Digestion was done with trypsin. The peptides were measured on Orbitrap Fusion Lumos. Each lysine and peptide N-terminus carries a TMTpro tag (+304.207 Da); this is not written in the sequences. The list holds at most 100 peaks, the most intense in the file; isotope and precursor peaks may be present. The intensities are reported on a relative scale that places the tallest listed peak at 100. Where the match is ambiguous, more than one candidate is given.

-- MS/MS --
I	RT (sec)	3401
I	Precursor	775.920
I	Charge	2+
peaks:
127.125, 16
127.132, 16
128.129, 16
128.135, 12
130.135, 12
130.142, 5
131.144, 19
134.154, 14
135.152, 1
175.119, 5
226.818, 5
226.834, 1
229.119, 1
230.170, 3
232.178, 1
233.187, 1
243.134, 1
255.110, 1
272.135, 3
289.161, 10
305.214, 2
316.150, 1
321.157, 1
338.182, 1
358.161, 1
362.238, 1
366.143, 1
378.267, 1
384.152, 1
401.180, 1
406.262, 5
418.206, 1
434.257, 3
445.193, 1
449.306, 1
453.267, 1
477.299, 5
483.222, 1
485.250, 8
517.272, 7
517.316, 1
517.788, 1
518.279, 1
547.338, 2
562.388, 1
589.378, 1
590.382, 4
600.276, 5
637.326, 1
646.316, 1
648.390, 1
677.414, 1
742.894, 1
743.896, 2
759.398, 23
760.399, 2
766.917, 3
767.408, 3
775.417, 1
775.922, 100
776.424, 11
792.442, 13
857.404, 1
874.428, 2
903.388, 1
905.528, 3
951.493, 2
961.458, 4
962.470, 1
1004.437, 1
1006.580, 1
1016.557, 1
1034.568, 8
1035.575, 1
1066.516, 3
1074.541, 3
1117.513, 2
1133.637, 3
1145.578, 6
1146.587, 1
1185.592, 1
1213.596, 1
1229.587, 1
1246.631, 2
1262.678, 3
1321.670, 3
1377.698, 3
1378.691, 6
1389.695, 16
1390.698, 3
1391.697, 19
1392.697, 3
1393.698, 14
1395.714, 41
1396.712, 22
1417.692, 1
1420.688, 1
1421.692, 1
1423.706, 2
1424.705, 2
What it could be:
#1 TAISDLEVENR (0.99)
Mods: only the fixed ones
Elemental formula: C59[13C]7H112N16[15N]2O24
Theoretical neutral mass: 1549.8272 Da
Share of listed intensity explained: 65%
Observed mass: 1549.825 Da
Order not fixed by the main ion series: none
Matched peaks:
775.92 → precursor++
759.40 → y_6+
131.14 → tag reporter
128.13 → tag reporter
127.13 → tag reporter
127.13 → tag reporter
134.15 → tag reporter
792.44 → b_5+
130.14 → tag reporter
128.14 → tag reporter
776.42 → precursor++ iso1
289.16 → y_2+
1034.57 → b_7+
517.27 → y_4+
1145.58 → y_10+
175.12 → y_1+
406.26 → b_1+
477.30 → b_2+
130.14 → tag reporter
590.38 → b_3+
961.46 → y_8+
272.14 → y_2-NH3+
766.92 → precursor-H2O++
905.53 → b_6+
1074.54 → y_9+
1262.68 → b_9+
1133.64 → b_8+
767.41 → precursor-NH3++
760.40 → y_6+ iso1
305.21 → whole tag
874.43 → y_7+
135.15 → tag reporter
646.32 → y_5+
677.41 → b_4+
378.27 → a_1+
562.39 → a_3+
418.21 → y_3+
401.18 → y_3-NH3+
857.40 → y_7-NH3+
243.13 → int(LE)
229.12 → int(DL)
449.31 → a_2+
1146.59 → y_10+ iso1
358.16 → int(DLE)
445.19 → int(SDLE)
316.15 → int(ISD)
1035.58 → b_7+ iso1
518.28 → y_4+ iso1
1016.56 → b_7-H2O+
Likely also present: EITSTDDFYR [z=2] - y_2+ 338.18, y_3+ 485.25, b_2+ 547.34, y_4+ 600.28, b_3+ 648.39, y_7+ 903.39, b_6+ 951.49, y_8+ 1004.44, b_7+ 1066.52, y_9+ 1117.51, b_8+ 1213.60